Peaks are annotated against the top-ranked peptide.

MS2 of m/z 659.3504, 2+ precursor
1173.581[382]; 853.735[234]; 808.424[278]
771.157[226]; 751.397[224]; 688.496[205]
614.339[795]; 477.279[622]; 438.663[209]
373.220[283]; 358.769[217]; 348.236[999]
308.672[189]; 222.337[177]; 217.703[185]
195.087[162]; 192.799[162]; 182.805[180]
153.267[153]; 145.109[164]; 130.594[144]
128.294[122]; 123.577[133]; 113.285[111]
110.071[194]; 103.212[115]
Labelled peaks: 348.24 y2 | 477.28 y3 | 614.34 y4 | 751.40 y5 | 808.42 y6 | 373.22 b2 | 195.09 internal HG | 110.07 Imm-H | 145.11 tag ion
Best candidate: [iTRAQ4plex]-IDHGHHEGK[iTRAQ4plex] [99%]
Calculated monoisotopic mass: 1316.6829 Da
Share of listed intensity explained: 54%
Bond coverage: 6 of 8
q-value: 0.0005

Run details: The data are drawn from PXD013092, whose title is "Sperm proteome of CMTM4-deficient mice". The sample derives from Mus musculus. Experimental condition: material: sperm; itraq mix: Cmtm4 knockout and wild type. Cleaved with trypsin. Instrument for these spectra: Q Exactive.